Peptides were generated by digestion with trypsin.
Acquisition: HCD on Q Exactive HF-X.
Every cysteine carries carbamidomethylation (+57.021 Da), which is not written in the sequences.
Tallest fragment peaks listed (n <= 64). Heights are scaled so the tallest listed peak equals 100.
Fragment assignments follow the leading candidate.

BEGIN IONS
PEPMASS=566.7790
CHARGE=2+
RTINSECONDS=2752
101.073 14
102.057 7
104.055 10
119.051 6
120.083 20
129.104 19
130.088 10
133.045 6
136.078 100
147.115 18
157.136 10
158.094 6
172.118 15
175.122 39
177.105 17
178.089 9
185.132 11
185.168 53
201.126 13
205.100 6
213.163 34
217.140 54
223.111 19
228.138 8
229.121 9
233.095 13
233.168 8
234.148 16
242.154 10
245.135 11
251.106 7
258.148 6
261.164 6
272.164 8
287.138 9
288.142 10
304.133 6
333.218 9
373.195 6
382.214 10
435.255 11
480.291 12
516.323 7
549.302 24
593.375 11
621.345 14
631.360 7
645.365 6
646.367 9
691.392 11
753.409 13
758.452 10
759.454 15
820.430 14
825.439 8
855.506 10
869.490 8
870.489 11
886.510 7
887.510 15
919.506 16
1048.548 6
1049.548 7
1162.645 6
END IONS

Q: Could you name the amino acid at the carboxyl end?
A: It is lysine (K).

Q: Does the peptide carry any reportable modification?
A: The answer is no.

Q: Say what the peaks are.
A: y1 +K at 147.12 | y2 +S at 234.15 | y3 +V at 333.22 | y4 +F at 480.29 | y5 +L at 593.38 | y6 +C at 753.41 | y1-H2O at 129.10 | y1-NH3 at 130.09 | a1 at 102.06 | immonium F at 120.08 | immonium C(cam) at 133.05 | immonium Y at 136.08

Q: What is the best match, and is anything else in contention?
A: ESYCLFVSK (0.99)
Apparently also in the isolation window: MIQLELQQK [z=2] - b2 at 245.14 | b3 at 373.20 | y4 at 516.32 | y5 at 645.37 | y6 at 758.45 | y7 at 886.51